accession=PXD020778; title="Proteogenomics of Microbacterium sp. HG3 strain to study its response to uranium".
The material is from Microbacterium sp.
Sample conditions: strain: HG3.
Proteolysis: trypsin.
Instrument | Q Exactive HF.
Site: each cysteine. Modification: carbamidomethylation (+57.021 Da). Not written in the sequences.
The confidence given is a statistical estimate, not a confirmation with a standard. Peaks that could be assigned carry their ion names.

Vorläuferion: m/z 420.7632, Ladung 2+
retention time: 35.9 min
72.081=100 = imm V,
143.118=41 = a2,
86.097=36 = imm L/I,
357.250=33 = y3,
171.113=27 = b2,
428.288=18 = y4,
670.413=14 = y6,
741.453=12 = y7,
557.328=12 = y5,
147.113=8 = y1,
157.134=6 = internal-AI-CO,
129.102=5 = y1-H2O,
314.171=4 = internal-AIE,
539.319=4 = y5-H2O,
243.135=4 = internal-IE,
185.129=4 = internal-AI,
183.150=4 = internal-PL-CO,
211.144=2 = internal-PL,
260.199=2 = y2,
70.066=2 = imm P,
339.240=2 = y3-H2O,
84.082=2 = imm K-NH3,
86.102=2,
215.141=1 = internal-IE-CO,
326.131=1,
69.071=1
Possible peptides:
1. VAIEAPLK - firm, 99%
PTMs: none | Calculated monoisotopic mass: 839.5117 Da | Precursor error: +0.2 ppm | Share of listed intensity explained: 99% | Cleavages seen: 7 of 7 | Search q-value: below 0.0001 | Neutral mass: 839.512 Da